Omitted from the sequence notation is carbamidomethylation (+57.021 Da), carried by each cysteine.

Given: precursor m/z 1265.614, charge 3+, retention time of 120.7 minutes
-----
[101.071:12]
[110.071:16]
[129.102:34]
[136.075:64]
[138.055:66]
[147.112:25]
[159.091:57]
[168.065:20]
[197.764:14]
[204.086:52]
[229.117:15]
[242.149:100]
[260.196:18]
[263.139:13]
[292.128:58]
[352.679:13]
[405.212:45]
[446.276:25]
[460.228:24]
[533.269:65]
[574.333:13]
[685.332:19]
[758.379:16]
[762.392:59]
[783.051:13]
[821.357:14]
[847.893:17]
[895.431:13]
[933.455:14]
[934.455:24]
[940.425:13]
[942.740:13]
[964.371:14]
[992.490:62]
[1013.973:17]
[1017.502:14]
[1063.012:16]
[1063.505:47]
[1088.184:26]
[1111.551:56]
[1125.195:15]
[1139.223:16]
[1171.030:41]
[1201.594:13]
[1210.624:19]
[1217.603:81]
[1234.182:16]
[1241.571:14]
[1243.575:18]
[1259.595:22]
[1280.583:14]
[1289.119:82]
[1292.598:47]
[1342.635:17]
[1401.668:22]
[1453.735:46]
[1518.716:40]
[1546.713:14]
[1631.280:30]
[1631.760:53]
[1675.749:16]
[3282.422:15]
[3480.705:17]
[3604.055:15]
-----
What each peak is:
- 147.112: y1 +K
- 260.196: y2 +L
- 446.276: y3 +W
- 574.333: y4 +Q
- 762.392: y6 +GM
- 1111.551: y9 +YSV
- 1210.624: y10 +V
- 1453.735: y13 +SGV
- 1289.119: y23(2+)
- 1401.668: y25(2+) +PQ
- 1518.716: y27(2+) +PH
- 1631.280: y29(2+) +PQ
- 242.149: b3 +AAV
- 405.212: b4 +Y
- 533.269: b5 +Q
- 758.379: b7 +PQ
- 992.490: b9 +PH
- 1217.603: b11 +PQ
- 933.455: b17(2+)
- 1063.012: b19(2+) +CV
- 1171.030: b21(2+) +TD
- 1292.598: b24(2+) +SGV
- 129.102: y1-H2O
- 1259.595: precursor-NH3(3+)
- 263.139: internal VY
- 292.128: internal YQ
- 460.228: internal PQPH
- 101.071: immonium Q
- 110.071: immonium H
- 136.075: immonium Y
- 159.091: immonium W
- 1063.505: b19(2+) 13C
Proposed peptide: AAVYQPQPHPQPPPYGHCVTDSGVVYSVGMQWLK isolated at M+1 (0.90)
Bonds covered: 16 of 33
Measured neutral mass: 3793.820 Da (M+1 peak)
Residues the ladder does not order: A1-V3, P6-Q7, P8-H9, P10-Q11, P12-H17, C18-V19, T20-D21, S22-V24, Y26-V28, G29-M30

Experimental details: Origin (species): Homo sapiens. Digested with trypsin. Fragmentation type: HCD.